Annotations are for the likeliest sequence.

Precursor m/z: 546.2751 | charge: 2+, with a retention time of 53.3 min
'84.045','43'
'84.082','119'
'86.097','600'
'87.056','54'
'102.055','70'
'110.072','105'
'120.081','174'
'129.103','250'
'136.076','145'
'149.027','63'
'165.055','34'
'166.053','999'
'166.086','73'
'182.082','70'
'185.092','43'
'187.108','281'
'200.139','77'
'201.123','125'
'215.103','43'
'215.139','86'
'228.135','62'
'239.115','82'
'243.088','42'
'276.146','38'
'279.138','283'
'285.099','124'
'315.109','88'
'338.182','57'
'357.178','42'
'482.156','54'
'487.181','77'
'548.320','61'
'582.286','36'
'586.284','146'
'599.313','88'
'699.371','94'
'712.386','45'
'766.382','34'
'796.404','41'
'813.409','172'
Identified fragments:
| m/z | ion |
|---|---|
| 84.045 | imm(E-H2O) |
| 84.082 | imm(K-NH3) |
| 86.097 | imm(L/I) |
| 87.056 | imm(N) |
| 102.055 | imm(E) |
| 166.053 | y(1) |
| 187.108 | a(2) |
| 200.139 | internal IN-CO |
| 215.103 | b(2) |
| 215.139 | y(2)-CH4SO |
| 228.135 | internal IN |
| 279.138 | y(2) |
| 357.178 | internal NEI |
| 586.284 | b(5) |
| 699.371 | b(6) |
| 813.409 | b(7) |
Peptide: DVKNEINIM(+15.99) [99%]
Modifications: oxidation on M9 | Calculated mass: 1090.5329 Da | Intensity explained: 62% | Bonds covered: 5 of 8 | Taxon: Homo sapiens | Measured neutral mass: 1090.536 Da

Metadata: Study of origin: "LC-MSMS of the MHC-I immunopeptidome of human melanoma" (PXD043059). The biological source of the sample is Homo sapiens. Conditions of this sample: extract: MHC class I immunoprecipitated peptides. The peptides were not produced by a protease digestion step. Mass spectrometer used: orbitrap.